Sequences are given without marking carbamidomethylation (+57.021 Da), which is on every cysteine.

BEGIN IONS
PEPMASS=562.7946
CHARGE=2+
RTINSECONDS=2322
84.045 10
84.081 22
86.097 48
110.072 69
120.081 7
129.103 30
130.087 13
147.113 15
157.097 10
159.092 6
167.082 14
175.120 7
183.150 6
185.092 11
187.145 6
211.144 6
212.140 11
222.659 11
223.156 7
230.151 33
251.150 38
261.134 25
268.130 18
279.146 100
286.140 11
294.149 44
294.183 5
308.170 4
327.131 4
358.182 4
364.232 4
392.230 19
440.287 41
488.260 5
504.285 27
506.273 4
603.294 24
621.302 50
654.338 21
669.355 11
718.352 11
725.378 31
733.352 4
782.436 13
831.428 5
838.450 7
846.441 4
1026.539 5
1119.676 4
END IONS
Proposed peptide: [Formyl]-LHINDPIM[Oxidation]K
Reliability: 90%
Elemental formula: C49H81N13O15S
Explained intensity: 75%
Bond coverage: 7 of 8
Taxon: Bacillus subtilis
Peak labels: immonium K-NH3 = 84.081; immonium L/I = 86.097; immonium H = 110.072; y1-H2O = 129.103; y1-NH3 = 130.087; y1 = 147.113; int(PI-CO) = 183.150; int(PI) = 211.144; y2-CH4SO = 230.151; a2 = 251.150; b2-H2O = 261.134; b2 = 279.146; y2 = 294.149; int(NDP) = 327.131; int(PIM[Oxidation]) = 358.182; a3 = 364.232; b3 = 392.230; y4-CH4SO = 440.287; b4-H2O = 488.260; y4 = 504.285; b4 = 506.273; b5-H2O = 603.294; b5 = 621.302; y6-CH4SO = 669.355; b6 = 718.352; y6 = 733.352; y7 = 846.441

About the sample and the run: The sample originates from Bacillus subtilis subsp. subtilis str. 168. Recorded for this sample: strain: 168; material: affinity pull-down eluate; extract: SDS-PAGE gel band, in-gel trypsin digest. The peptides come from proteins digested with trypsin. Frag. method: HCD.